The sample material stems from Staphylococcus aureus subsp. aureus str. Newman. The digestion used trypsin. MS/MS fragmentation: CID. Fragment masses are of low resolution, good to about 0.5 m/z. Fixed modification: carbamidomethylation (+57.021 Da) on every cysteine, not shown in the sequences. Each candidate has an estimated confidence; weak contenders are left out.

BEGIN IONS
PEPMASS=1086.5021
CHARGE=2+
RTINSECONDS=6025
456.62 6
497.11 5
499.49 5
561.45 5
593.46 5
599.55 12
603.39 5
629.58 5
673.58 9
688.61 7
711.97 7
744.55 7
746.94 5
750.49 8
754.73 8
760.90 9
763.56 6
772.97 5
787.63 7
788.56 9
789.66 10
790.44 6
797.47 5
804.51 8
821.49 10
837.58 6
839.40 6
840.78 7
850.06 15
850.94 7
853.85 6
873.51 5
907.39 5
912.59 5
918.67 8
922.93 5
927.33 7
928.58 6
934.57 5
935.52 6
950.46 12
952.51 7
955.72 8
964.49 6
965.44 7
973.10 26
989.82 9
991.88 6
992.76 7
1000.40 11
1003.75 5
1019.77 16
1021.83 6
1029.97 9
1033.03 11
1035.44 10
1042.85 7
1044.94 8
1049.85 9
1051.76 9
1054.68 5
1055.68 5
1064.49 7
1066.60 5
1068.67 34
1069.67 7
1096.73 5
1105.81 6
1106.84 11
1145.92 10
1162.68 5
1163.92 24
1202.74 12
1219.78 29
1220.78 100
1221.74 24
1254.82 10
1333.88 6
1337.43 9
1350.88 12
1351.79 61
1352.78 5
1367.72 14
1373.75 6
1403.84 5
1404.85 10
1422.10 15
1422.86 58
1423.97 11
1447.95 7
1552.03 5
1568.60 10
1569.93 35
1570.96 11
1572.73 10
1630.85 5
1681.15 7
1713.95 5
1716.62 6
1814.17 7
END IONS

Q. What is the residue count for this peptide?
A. Peptide length = 19 residues.

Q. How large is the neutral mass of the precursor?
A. The calculation (m/z − 1.00728) × 2 returns 2170.990 Da.

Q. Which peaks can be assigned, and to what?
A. [(688.61, "y5"), (789.66, "y6 +T"), (918.67, "y7 +E"), (1019.77, "y8 +T"), (1106.84, "y9 +S"), (1163.92, "y10 +G"), (1220.78, "y11 +G"), (1351.79, "y12 +M"), (1422.86, "y13 +A"), (1569.93, "y14 +F"), (850.06, "y15++ +E"), (973.10, "y17++ +MD"), (603.39, "b5"), (750.49, "b6 +F"), (821.49, "b7 +A"), (952.51, "b8 +M"), (1066.60, "b10 +GG"), (1254.82, "b12 +ST"), (1202.74, "y11-H2O"), (1333.88, "y12-H2O"), (1404.85, "y13-H2O"), (804.51, "b7-NH3"), (934.57, "b8-H2O"), (935.52, "b8-NH3"), (1221.74, "y11 iso1"), (1352.78, "y12 iso1"), (1423.97, "y13 iso1"), (1570.96, "y14 iso1")]

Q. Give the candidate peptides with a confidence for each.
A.
  LNMDEFAMGGSTETSYFK[Label:13C(6)15N(2)]K[Label:13C(6)15N(2)] (99%)

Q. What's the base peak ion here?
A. Ion: y11. m/z: 1220.78. Corresponds to the last 11 residues (GGSTETSYFKK), charge 1+.

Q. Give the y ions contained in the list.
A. y5, y6, y7, y8, y9, y10, y11, y12, y13, y14, y15 and y17.

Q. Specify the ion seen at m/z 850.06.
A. m/z 850.06 corresponds to y15++, i.e. the last 15 residues (EFAMGGSTETSYFKK), charge 2+.

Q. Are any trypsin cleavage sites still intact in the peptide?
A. None were missed.